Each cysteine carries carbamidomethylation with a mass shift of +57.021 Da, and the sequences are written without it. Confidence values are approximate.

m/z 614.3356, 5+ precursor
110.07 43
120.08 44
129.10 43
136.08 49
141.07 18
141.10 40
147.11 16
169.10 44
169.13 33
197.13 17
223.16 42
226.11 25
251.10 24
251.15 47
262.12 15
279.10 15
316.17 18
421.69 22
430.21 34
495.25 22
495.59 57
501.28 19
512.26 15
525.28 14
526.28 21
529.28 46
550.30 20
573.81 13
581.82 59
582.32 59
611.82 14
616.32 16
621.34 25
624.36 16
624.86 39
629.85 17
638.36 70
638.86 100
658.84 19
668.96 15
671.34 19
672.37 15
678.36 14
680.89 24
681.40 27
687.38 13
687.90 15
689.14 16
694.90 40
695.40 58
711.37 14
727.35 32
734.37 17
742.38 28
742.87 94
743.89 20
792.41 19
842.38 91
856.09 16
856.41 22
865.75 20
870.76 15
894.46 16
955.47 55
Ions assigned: 110.07 -> imm H | 120.08 -> imm F | 129.10 -> y1-H2O | 147.11 -> y1 | 223.16 -> a2 | 251.15 -> b2 | 316.17 -> int. PAF | 421.69 -> y9^2 | 430.21 -> int. PAFN | 495.25 -> y15^3 | 525.28 -> b10^2 | 526.28 -> y5 | 529.28 -> int. PAFNV | 550.30 -> b5 | 581.82 -> b11^2 | 582.32 -> b11^2 isotope | 621.34 -> b6 | 629.85 -> b12-NH3^2 | 638.36 -> b12^2 | 638.86 -> b12^2 isotope | 678.36 -> b7 | 694.90 -> b13^2 | 695.40 -> b13^2 isotope | 727.35 -> y8 | 742.38 -> y15^2 | 792.41 -> b8 | 842.38 -> y9 | 955.47 -> y10
Sequences that fit: {"HIADLAGNKELILPVPAFNVIN[Deamidated]GGSHAGNK": "very strong"}
Calculated monoisotopic mass: 3066.6251 Da
Mass error: +5.4 ppm
Share of listed intensity explained: 56%
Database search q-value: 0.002
Measured neutral mass: 3066.642 Da

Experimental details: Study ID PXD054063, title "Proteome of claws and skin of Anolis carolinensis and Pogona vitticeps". Organisms in this study: Anolis carolinensis and Pogona vitticeps. The sample: material: back skin. Protein cleavage by trypsin. Measured on Orbitrap Exploris 480 (HCD).